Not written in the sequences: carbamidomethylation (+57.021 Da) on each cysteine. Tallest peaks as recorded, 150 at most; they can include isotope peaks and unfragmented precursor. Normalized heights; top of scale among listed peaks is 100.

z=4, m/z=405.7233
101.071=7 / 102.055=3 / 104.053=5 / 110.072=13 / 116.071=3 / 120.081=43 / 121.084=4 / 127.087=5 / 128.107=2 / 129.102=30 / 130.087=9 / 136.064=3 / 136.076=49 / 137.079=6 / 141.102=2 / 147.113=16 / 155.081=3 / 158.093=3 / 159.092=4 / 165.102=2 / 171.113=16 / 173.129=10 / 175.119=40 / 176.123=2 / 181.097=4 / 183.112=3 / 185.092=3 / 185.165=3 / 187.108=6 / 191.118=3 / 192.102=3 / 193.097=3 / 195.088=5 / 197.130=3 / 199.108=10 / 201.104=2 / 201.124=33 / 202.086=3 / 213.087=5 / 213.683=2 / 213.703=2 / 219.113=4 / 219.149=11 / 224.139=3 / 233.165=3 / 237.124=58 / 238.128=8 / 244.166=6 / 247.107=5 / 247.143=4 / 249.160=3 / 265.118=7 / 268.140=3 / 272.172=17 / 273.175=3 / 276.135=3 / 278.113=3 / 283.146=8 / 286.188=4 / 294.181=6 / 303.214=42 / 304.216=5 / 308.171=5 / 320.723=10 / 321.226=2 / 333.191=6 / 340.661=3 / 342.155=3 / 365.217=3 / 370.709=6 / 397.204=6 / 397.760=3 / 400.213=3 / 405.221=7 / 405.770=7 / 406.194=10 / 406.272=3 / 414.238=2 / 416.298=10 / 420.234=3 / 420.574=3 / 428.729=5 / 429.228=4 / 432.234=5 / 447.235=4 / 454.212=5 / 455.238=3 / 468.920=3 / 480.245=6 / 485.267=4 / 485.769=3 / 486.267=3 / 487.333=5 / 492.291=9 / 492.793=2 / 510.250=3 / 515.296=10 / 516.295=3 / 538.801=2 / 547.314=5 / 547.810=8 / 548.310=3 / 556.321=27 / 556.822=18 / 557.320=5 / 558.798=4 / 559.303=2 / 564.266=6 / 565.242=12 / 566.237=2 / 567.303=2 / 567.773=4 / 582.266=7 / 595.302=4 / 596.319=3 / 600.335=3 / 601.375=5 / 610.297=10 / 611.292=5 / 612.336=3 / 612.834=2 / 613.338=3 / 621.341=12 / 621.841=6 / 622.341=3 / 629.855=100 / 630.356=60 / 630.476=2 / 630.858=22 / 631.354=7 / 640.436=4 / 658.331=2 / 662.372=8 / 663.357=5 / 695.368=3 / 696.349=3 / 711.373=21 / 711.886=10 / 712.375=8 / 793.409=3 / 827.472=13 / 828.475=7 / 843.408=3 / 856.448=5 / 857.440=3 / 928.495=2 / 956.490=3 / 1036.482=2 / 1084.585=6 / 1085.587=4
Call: PTYFQRPENALKR, probability 99%
Modifications: none | Chemical formula: C73H114N22O20 | Calculated monoisotopic mass: 1618.8580 Da | Precursor mass error: +3.8 ppm | Matched intensity: 55% | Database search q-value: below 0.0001 | Protein match: Eukaryotic translation initiation factor 3 subunit A (DPMN_164992, A0A9D4EW33) | Observed mass: 1618.864 Da
Peak assignments:
175.119	y1+
303.214	y2+
416.298	y3+
487.333	y4+
601.375	y5+
827.472	y7+
414.238	y7++
492.291	y8++
556.321	y9++
629.855	y10++
420.234	y10+++
199.108	b2+
397.204	b6++
510.250	b8++
158.093	y1-NH3+
286.188	y2-NH3+
547.314	y9-H2O++
547.810	y9-NH3++
621.341	y10-NH3++
181.097	b2-H2O+
171.113	a2+
237.124	internal TY-CO
247.107	internal TY-H2O
265.118	internal TY
276.135	internal FQ
432.234	internal FQR
595.302	internal YFQR
101.071	immonium Q
102.055	immonium E
120.081	immonium F
136.076	immonium Y
121.084	immonium F isotope
137.079	immonium Y isotope
176.123	y1+ isotope
238.128	internal TY-CO isotope
304.216	y2+ isotope
492.793	y8++ isotope
548.310	y9-NH3++ isotope
556.822	y9++ isotope
557.320	y9++ 2nd isotope
621.841	y10-NH3++ isotope
622.341	y10-NH3++ 2nd isotope
630.356	y10++ isotope
630.858	y10++ 2nd isotope
631.354	y10++ 3rd isotope
828.475	y7+ isotope

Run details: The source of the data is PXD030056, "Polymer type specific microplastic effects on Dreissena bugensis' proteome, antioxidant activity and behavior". Source organism: Dreissena rostriformis bugensis. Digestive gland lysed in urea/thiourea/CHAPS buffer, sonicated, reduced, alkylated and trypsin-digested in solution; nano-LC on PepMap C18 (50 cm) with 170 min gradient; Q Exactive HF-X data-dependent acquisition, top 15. Sample conditions: material: digestive gland. The sample was digested using trypsin. Recorded on Q Exactive HF-X.